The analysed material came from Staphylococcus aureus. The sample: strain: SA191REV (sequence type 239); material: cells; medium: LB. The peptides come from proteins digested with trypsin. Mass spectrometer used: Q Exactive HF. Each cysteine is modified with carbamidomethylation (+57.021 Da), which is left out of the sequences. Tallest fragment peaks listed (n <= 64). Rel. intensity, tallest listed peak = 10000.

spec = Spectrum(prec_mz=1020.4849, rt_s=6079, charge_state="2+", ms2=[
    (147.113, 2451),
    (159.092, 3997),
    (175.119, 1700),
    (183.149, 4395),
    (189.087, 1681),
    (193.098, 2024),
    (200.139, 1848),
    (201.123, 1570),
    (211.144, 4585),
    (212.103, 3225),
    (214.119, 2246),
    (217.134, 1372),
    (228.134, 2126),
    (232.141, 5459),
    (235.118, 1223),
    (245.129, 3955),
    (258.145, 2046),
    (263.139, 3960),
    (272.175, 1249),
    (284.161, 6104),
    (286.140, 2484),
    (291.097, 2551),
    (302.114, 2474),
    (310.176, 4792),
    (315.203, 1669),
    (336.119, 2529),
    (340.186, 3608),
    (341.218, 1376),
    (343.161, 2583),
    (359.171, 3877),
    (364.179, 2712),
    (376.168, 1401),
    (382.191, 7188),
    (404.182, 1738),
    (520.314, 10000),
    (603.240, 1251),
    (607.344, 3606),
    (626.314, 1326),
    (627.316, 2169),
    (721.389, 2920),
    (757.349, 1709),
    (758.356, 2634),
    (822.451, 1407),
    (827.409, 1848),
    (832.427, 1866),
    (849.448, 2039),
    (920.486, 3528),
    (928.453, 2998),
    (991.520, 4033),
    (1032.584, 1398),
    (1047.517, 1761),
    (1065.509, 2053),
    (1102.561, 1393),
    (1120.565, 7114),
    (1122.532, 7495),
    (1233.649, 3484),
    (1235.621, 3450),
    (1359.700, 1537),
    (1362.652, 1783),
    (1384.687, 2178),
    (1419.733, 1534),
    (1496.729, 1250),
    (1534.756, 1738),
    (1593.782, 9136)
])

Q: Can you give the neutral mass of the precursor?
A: Mass (neutral) 2038.955 Da, computed as (m/z − 1.00728) × 2.

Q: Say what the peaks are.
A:
147.113 y1 +K
310.176 y2 +Y
520.314 y4 +PI
607.344 y5 +S
721.389 y6 +N
849.448 y7 +Q
920.486 y8 +A
991.520 y9 +A
1120.565 y10 +E
1233.649 y11 +I
1419.733 y12 +W
1534.756 y13 +D
286.140 b3 +DGI
343.161 b4 +G
832.427 y7-NH3
1102.561 y10-H2O
603.240 b6-H2O
258.145 a3
228.134 internal GIG
336.119 internal GYD
159.092 Imm-W

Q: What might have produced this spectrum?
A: DGIGYDWIEAAQNSPIYK, 0.99

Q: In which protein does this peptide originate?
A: Nitrate reductase (narH, A0AA40JMX6), residues 315 to 332 (shared; other genes: 1).